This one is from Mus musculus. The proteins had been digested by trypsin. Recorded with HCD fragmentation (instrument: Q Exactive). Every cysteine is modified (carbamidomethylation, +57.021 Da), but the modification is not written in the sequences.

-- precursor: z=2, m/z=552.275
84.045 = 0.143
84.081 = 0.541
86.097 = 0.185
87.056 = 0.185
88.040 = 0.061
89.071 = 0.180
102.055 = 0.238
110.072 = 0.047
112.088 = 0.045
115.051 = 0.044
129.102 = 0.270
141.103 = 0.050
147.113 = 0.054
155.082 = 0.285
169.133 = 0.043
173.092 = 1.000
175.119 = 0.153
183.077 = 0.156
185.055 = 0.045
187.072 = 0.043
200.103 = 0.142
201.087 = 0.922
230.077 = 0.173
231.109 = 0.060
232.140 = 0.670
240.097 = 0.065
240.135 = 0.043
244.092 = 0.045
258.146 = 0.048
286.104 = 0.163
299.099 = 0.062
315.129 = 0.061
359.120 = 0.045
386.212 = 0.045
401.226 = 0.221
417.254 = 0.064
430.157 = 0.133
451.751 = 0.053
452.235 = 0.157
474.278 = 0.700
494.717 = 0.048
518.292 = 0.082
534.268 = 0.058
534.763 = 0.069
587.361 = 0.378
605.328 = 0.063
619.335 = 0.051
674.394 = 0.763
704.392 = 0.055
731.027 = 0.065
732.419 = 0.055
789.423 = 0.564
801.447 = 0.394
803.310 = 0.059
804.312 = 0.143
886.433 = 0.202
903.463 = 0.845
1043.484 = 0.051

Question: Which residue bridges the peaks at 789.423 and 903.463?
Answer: The peaks are 114.040 apart, matching asparagine (N) with residue mass 114.043.

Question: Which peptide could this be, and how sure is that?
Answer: AENDSIK[GG]GR
Confidence: 0.99
Close rivals: none found

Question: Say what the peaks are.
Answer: 84.045 E-H2O immonium, 86.097 L/I immonium, 87.056 N immonium, 88.040 D immonium, 102.055 E immonium, 112.088 R-NH3 immonium, 173.092 a2, 175.119 y1, 183.077 b2-H2O, 201.087 b2, 230.077 int. ND, 232.140 y2, 244.092 int. EN, 315.129 b3, 359.120 int. END, 386.212 y6-H2O^2, 430.157 b4, 452.235 y7^2, 474.278 y3, 587.361 y4, 674.394 y5, 789.423 y6, 886.433 y7-NH3, 903.463 y7

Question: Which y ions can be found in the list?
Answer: y1, y2, y3, y4, y5, y6 and y7.

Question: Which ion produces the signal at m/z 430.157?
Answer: Peak m/z 430.157 -> b4: the first 4 residues (AEND), charge 1+.

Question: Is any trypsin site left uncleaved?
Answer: The peptide contains none.